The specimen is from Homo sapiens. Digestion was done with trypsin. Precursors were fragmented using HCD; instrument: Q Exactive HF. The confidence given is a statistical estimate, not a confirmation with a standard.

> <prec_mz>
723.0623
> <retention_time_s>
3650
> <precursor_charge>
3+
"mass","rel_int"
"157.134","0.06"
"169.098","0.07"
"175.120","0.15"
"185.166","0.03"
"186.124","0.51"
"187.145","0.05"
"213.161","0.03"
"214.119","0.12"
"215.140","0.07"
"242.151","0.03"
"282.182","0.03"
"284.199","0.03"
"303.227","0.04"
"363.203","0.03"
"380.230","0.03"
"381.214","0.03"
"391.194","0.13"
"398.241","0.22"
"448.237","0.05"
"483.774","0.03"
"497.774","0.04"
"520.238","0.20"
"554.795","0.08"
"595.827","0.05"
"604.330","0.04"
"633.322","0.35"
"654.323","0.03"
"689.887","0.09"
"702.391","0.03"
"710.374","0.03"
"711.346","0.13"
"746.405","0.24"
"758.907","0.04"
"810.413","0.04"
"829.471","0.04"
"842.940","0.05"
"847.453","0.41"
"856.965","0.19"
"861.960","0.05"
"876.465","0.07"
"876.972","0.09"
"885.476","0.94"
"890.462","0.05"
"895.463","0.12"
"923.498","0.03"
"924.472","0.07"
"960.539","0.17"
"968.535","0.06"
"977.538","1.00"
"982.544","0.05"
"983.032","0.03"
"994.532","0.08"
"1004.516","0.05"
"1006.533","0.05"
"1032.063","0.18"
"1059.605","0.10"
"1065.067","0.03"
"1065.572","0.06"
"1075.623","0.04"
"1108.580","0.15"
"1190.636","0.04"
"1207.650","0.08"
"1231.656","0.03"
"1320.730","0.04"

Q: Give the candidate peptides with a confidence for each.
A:
1. NVK(prop)GPVREGDVLTLLESER	strong

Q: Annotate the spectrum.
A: y1 175.120, int(VL-CO) 185.166, a2 186.124, int(LT-CO) 187.145, int(VL) 213.161, b2 214.119, int(LT) 215.140, int(K(prop)G) 242.151, int(VK(prop)) 284.199, b3-H2O 380.230, b3-NH3 381.214, y3 391.194, b3 398.241, y4 520.238, b10++ 554.795, b11++ 604.330, y5 633.322, int(PVREGD) 654.323, b13-H2O++ 702.391, y6 746.405, y13++ 758.907, y7 847.453, y15++ 856.965, y16-H2O++ 876.465, y16-H2O++ iso1 876.972, y16++ 885.476, y8 960.539, y17-H2O++ 968.535, y17++ 977.538, y9 1059.605, b10 1108.580, b11 1207.650, y11 1231.656, b12 1320.730

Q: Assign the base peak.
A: The peak at m/z 977.538 comes from y17++, that is, the last 17 residues (KGPVREGDVLTLLESER), charge 2+.

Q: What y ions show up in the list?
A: y1, y3, y4, y5, y6, y7, y8, y9, y11, y13, y15, y16 and y17.